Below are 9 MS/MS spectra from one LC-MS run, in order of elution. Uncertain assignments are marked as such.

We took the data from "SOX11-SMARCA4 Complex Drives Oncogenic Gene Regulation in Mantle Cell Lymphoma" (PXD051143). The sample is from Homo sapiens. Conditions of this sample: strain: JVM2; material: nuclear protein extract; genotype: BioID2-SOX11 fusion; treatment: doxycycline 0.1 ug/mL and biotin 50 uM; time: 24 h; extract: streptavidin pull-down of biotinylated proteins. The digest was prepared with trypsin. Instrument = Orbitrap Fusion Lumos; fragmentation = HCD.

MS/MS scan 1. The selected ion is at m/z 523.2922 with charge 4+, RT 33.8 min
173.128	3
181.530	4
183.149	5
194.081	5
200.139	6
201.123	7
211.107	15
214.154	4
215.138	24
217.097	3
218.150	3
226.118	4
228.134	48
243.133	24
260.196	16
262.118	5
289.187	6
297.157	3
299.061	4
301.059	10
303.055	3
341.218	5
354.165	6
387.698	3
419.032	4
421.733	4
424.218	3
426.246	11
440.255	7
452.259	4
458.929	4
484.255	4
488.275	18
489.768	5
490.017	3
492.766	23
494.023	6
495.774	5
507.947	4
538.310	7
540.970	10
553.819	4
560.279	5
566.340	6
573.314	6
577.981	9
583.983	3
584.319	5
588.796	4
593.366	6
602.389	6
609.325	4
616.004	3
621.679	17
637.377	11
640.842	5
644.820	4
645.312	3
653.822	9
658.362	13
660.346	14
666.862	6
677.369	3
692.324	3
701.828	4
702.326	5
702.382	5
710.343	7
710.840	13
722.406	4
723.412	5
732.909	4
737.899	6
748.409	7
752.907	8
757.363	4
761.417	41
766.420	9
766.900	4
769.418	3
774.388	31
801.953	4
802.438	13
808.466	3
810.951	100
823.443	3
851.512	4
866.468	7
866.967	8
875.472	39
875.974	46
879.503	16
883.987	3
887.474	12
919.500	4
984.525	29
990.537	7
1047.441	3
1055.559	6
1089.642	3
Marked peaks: {"810.951": "y_15²⁺", "228.134": "b_2", "875.974": "y_16²⁺ 13C", "761.417": "y_14²⁺", "875.472": "y_16²⁺", "774.388": "y_7", "984.525": "y_9", "243.133": "int. LE", "215.138": "int. LE-CO", "492.766": "y_9²⁺", "621.679": "y_17³⁺", "211.107": "b_2-NH3", "660.346": "y_6", "802.438": "y_15-NH3²⁺", "887.474": "y_8", "426.246": "y_4", "540.970": "y_15³⁺", "866.967": "y_16-NH3²⁺", "752.907": "y_14-NH3²⁺", "201.123": "y_2-NH3", "866.468": "y_16-H2O²⁺", "573.314": "y_5", "1055.559": "y_10", "289.187": "y_3", "200.139": "a_2", "640.842": "y_12²⁺", "341.218": "b_3", "584.319": "y_16³⁺ 13C", "226.118": "int. PQ", "553.819": "b_10²⁺", "507.947": "y_14³⁺", "757.363": "y_7-NH3", "801.953": "y_15-H2O²⁺", "732.909": "y_13²⁺", "484.255": "y_9-NH3²⁺", "609.325": "b_6-NH3", "297.157": "int. PQA", "218.150": "y_2", "583.983": "y_16³⁺", "387.698": "y_7²⁺"}
Ranking: {"VQLEVGR[Dimethyl]PQAPLNSFHAAK": "probable, 90%"}

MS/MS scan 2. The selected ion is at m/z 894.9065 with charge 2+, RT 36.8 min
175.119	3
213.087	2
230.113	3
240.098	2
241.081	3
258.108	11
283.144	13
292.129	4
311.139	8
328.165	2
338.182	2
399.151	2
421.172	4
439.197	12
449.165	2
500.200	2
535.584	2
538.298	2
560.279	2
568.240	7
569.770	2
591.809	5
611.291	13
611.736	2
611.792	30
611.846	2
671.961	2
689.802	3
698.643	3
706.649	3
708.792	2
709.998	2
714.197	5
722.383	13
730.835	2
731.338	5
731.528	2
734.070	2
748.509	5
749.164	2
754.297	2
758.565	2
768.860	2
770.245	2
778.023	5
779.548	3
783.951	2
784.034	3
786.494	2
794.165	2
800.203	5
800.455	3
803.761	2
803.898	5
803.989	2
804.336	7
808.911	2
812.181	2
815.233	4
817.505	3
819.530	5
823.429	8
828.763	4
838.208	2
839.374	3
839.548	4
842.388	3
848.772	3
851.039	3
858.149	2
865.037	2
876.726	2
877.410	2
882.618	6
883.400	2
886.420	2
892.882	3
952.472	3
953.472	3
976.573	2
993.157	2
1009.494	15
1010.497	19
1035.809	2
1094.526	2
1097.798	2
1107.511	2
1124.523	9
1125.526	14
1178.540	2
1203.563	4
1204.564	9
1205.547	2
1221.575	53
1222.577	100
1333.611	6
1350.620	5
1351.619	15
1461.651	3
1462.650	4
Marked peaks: {"1221.575": "y_11", "1010.497": "y_9 13C", "1009.494": "y_9", "611.291": "y_11²⁺", "283.144": "a_2", "722.383": "y_6", "439.197": "b_3", "1124.523": "y_10", "823.429": "y_7", "311.139": "b_2", "568.240": "b_4", "1350.620": "y_12", "1462.650": "y_13-NH3 13C", "1203.563": "y_11-H2O", "421.172": "int. YQE", "175.119": "y_1", "953.472": "y_8 13C", "952.472": "y_8", "1461.651": "y_13-NH3", "538.298": "y_4", "338.182": "y_2", "399.151": "int. EPN[Deamidated]G", "730.835": "y_13-H2O²⁺", "500.200": "int. PN[Deamidated]GET"}
Ranking: {"FYQEPN[Deamidated]GETPSSLYR": "confident, 99%"}

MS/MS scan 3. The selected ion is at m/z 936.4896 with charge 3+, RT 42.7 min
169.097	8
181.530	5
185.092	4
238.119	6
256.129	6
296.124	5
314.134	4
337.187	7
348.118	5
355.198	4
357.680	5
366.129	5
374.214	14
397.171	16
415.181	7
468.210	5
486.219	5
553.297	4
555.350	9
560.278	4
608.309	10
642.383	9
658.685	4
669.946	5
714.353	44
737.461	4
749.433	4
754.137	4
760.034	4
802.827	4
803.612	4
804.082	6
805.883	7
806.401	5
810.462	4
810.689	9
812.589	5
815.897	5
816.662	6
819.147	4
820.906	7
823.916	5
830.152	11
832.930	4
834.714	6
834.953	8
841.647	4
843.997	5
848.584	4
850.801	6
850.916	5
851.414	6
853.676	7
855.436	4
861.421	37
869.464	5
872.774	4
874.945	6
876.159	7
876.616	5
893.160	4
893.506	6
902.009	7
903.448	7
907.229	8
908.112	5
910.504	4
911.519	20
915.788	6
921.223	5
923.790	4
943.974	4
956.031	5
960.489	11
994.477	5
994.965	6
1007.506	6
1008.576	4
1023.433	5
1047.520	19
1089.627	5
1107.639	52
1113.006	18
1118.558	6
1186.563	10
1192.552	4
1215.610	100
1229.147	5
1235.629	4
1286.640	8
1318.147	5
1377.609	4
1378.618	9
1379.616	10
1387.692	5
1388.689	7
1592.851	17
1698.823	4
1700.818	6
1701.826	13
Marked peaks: {"1215.610": "y_12", "1107.639": "b_11", "714.353": "y_7", "861.421": "y_8", "911.519": "b_9", "1047.520": "y_10", "1592.851": "b_16", "374.214": "y_4", "960.489": "y_9", "608.309": "y_12²⁺", "555.350": "b_5", "642.383": "b_6", "169.097": "int. PA", "1286.640": "y_13", "1388.689": "y_14 13C", "415.181": "int. PSET", "256.129": "int. SPA", "1118.558": "y_11", "851.414": "y_17²⁺ 13C", "893.506": "b_9-H2O", "1700.818": "y_17", "238.119": "int. SPA-H2O", "357.680": "y_7²⁺", "296.124": "int. PSE-H2O", "1387.692": "y_14", "1089.627": "b_11-H2O", "486.219": "int. PSETA", "850.916": "y_17²⁺", "314.134": "int. PSE", "1008.576": "b_10", "185.092": "int. SP", "355.198": "int. VSPA"}
Ranking: {"KVEVVSPATPVPSETAPASVFPQN[Deamidated]GAAR": "probable, 95%", "KVEVVSPATPVPSETAPASVFPQ[Deamidated]NGAAR": "unlikely, 5%"}

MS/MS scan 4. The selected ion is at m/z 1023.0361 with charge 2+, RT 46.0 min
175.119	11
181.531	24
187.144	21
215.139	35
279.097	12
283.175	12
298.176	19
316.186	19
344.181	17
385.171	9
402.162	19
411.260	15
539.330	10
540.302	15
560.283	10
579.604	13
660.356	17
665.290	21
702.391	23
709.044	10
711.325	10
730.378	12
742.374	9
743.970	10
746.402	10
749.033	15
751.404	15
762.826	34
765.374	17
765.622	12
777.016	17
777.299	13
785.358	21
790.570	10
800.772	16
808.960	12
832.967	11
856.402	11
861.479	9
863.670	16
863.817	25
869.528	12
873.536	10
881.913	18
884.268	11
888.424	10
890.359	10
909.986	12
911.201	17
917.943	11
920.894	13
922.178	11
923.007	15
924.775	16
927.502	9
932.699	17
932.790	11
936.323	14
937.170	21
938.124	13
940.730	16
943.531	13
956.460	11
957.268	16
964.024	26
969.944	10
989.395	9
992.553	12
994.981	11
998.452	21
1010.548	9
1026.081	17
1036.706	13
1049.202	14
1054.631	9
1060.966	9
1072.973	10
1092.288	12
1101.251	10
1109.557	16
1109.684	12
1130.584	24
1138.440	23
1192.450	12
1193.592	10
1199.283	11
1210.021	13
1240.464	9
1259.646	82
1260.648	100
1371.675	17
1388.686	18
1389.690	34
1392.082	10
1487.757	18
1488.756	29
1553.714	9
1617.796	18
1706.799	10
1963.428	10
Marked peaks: {"1260.648": "y_11 13C", "1259.646": "y_11", "215.139": "b_2", "1488.756": "y_13 13C", "187.144": "a_2", "298.176": "b_3-H2O", "316.186": "b_3", "1388.686": "y_12", "1487.757": "y_13", "411.260": "b_4-H2O", "540.302": "b_5-H2O", "746.402": "y_6"}
Ranking: {"TITLEVEPSDTIENVK[Carboxymethyl]AK": "unlikely, 35%"}

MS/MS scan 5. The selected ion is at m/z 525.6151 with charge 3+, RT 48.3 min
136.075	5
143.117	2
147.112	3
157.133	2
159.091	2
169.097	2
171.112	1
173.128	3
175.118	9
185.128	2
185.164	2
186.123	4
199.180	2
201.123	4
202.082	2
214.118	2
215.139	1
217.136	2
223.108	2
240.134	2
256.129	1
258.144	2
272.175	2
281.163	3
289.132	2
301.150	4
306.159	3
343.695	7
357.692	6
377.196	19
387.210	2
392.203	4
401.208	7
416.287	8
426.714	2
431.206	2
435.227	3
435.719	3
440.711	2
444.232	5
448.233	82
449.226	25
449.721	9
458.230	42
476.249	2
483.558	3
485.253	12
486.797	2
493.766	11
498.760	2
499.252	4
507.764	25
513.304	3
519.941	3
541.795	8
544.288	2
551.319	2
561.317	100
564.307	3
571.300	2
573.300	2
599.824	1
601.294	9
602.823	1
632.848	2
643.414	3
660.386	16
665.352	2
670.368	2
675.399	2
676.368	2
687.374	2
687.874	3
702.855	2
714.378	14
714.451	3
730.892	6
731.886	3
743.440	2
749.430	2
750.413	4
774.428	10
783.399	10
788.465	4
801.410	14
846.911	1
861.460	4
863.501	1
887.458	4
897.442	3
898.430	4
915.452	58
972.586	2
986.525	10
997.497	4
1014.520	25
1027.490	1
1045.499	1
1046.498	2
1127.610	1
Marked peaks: {"561.317": "y_5", "448.233": "y_4", "915.452": "b_7", "458.230": "b_7²⁺", "449.226": "b_7-H2O²⁺", "1014.520": "b_8", "507.764": "b_8²⁺", "377.196": "y_3", "660.386": "y_6", "801.410": "b_6", "714.378": "b_5", "774.428": "y_7", "783.399": "b_6-H2O", "986.525": "a_8", "175.118": "y_1", "601.294": "b_4", "449.721": "b_7-NH3²⁺", "401.208": "b_6²⁺", "357.692": "b_5²⁺", "499.252": "b_8-NH3²⁺", "861.460": "y_8", "301.150": "b_4²⁺", "392.203": "b_6-H2O²⁺", "997.497": "b_8-NH3", "898.430": "b_7-NH3", "201.123": "int. LS", "186.123": "int. NV-CO", "887.458": "a_7", "281.163": "y_5²⁺", "564.307": "b_9²⁺", "306.159": "y_2", "519.941": "parent-NH3³⁺", "897.442": "b_7-H2O", "173.128": "int. LS-CO", "185.128": "int. LA", "498.760": "b_8-H2O²⁺", "544.288": "y_5-NH3", "289.132": "y_2-NH3", "202.082": "int. SN", "157.133": "int. LA-CO", "214.118": "int. NV", "573.300": "a_4", "431.206": "y_4-NH3", "1127.610": "b_9", "599.824": "b_10²⁺"}
Ranking: {"K[Carboxymethyl]REELSNVLAAMR": "likely, 70%"}

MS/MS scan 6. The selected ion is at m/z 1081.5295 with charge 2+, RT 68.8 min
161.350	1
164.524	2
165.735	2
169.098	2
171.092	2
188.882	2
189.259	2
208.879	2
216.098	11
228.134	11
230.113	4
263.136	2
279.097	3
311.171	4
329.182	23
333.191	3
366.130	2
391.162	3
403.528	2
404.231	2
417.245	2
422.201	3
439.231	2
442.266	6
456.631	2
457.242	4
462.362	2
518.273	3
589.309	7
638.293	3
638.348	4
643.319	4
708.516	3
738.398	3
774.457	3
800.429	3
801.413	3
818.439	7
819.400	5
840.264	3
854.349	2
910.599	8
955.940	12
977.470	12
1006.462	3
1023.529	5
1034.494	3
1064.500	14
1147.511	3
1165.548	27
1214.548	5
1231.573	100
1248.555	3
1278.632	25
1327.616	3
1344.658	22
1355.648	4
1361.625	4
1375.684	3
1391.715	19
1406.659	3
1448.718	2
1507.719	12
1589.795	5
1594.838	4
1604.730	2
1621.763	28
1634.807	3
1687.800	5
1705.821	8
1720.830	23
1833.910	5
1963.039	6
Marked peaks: {"1278.632": "y_12", "329.182": "b_4", "1705.821": "y_16", "1833.910": "y_17", "1687.800": "y_16-H2O", "311.171": "b_4-H2O", "457.242": "b_5", "1406.659": "y_13", "1634.807": "y_15", "800.429": "y_8-CH4SO", "439.231": "b_5-H2O"}
Ranking: {"ASLGQAS[Formyl]IQNGKDSLTM[Oxidation]PGSR": "unlikely, 30%"}

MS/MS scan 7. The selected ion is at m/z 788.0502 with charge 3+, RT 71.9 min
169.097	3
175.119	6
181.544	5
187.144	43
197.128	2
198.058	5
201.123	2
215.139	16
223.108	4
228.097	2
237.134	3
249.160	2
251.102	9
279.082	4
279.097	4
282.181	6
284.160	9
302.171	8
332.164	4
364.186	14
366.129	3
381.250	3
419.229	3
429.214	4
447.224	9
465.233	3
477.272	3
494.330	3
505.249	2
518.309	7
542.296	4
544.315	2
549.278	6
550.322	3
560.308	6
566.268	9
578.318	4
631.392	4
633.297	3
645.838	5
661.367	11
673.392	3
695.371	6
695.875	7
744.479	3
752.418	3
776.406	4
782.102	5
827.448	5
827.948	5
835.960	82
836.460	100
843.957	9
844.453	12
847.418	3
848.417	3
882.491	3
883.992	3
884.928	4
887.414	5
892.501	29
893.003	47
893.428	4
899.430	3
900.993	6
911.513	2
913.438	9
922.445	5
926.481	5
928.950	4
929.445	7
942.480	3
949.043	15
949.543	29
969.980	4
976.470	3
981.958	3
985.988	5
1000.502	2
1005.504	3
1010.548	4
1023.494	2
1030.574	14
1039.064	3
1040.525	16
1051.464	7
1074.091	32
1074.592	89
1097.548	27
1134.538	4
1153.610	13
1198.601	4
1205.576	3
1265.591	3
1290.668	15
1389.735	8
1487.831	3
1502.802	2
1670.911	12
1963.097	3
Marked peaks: {"1097.548": "y_8", "566.268": "b_5", "1051.464": "b_9", "549.278": "y_8²⁺", "887.414": "y_6", "776.406": "b_7", "1198.601": "y_9", "332.164": "b_6²⁺", "237.134": "b_2", "633.297": "b_11²⁺", "1265.591": "b_11", "1000.502": "y_7"}
Ranking: {"HVNTNPLC[Carbamidomethyl]DLTPIFK[Carboxymethyl]DYEK": "unlikely, 35%"}

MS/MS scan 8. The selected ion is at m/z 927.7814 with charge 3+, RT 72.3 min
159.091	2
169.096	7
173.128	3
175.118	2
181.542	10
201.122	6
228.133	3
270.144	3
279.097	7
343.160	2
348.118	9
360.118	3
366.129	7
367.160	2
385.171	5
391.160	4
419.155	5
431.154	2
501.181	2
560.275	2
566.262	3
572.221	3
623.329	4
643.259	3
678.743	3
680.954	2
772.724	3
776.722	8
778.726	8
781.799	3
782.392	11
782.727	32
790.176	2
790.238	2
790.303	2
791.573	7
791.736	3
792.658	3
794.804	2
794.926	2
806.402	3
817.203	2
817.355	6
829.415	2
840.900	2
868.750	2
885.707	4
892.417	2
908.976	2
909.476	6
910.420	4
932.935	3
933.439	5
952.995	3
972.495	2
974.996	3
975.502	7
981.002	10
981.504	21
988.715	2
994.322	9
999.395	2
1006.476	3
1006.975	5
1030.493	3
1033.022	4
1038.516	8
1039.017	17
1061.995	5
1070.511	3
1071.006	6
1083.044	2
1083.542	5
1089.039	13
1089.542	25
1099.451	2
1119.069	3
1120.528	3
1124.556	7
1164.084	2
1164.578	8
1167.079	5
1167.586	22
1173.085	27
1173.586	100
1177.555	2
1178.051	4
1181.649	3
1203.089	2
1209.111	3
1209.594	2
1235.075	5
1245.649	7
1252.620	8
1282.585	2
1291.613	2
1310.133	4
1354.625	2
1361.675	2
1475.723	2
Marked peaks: {"1245.649": "y_10", "1071.006": "y_18²⁺ 13C", "201.122": "b_2", "1006.975": "y_17²⁺ 13C", "933.439": "y_16²⁺ 13C", "1061.995": "y_18-NH3²⁺", "1178.051": "y_20²⁺ 13C", "623.329": "y_10²⁺", "173.128": "a_2", "1006.476": "y_17²⁺", "1070.511": "y_18²⁺", "1181.649": "y_10-CH4SO", "932.935": "y_16²⁺", "1177.555": "y_20²⁺", "175.118": "y_1", "1282.585": "y_22-NH3²⁺", "1475.723": "y_12"}
Ranking: {"SLLNDVQFGQFGDDPKEEVM[Oxidation]VLER": "possible, 40%"}

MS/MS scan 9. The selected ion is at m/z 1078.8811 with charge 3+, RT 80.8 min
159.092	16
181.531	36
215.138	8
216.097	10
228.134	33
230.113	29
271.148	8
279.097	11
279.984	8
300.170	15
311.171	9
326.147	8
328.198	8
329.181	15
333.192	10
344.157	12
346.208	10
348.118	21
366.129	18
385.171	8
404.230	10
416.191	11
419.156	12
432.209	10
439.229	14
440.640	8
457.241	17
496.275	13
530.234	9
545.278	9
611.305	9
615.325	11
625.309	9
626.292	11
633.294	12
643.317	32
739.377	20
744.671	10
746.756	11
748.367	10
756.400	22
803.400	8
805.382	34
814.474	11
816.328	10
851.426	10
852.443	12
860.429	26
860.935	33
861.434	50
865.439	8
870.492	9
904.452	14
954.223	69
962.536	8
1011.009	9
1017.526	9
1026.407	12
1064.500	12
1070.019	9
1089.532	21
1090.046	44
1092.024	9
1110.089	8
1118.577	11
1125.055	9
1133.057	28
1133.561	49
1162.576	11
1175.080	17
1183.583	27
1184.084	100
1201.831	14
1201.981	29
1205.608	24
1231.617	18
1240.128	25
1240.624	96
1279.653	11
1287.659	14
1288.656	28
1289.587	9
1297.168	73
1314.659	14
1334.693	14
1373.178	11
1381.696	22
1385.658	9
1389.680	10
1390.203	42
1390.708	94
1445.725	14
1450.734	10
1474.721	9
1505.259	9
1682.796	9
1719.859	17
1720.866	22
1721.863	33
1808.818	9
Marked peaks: {"1133.561": "y_21²⁺ 13C", "805.382": "y_7", "228.134": "b_2", "643.317": "b_5", "1133.057": "y_21²⁺", "1183.583": "y_22²⁺", "1240.128": "y_23²⁺", "1205.608": "y_11", "756.400": "b_6", "1089.532": "y_20²⁺", "739.377": "b_6-NH3", "1231.617": "y_23-NH3²⁺", "1175.080": "y_22-NH3²⁺", "457.241": "b_4", "159.092": "imm. W", "329.181": "b_3", "1287.659": "y_24-H2O²⁺", "439.229": "b_4-H2O", "1445.725": "b_13", "904.452": "y_8", "496.275": "y_4", "344.157": "int. NTQ", "416.191": "int. TQW", "1118.577": "y_10", "615.325": "a_5", "626.292": "b_5-NH3", "851.426": "y_15-NH3²⁺", "748.367": "y_6", "311.171": "b_3-H2O", "625.309": "b_5-H2O", "530.234": "int. NTQW", "1017.526": "y_9", "611.305": "y_5", "326.147": "int. NTQ-H2O"}
Ranking: {"INTQWLLTSGTTEANAWK[Methyl]STLVGHDTFTK": "likely, 80%"}